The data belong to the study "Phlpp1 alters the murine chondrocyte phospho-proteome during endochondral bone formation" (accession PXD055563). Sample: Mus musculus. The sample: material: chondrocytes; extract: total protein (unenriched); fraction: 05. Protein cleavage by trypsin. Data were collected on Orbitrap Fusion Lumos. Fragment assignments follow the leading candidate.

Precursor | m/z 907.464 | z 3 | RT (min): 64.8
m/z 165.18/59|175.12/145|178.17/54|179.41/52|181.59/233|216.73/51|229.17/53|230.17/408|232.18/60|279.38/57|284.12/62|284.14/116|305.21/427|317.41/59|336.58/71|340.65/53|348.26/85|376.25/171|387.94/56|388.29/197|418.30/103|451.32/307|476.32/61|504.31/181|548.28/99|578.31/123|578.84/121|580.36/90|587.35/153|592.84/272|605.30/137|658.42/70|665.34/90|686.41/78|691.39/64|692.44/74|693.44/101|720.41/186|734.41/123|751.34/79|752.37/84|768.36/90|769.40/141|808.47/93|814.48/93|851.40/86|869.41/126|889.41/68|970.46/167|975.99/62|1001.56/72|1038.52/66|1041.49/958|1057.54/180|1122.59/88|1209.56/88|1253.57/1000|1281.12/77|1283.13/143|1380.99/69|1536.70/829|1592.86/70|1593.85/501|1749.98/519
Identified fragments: 175.12: y1; 548.28: y6; 605.30: y7; 768.36: y8; 869.41: y9; 970.46: y10; 1041.49: y11; 1253.57: y13; 1536.70: y15; 578.31: b3; 665.34: b4; 752.37: b5; 592.84: b6^2; 734.41: b8^2; 751.34: y8-17; 851.40: y9-18; 284.12: int. PDA; 284.14: int. PW; 305.21: whole tag
Possible identities:
1. (tmtpro)-GSESSK(tmtpro)PWPDATTYGAGSASR (0.99)
Modified residues: a TMTpro tag on the N-terminus and a TMTpro tag on K6
Theoretical neutral mass: 2719.3699 Da
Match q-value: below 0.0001
Order not fixed by the main ion series: G1-E3, P7-W8, P9-D10, A16-S20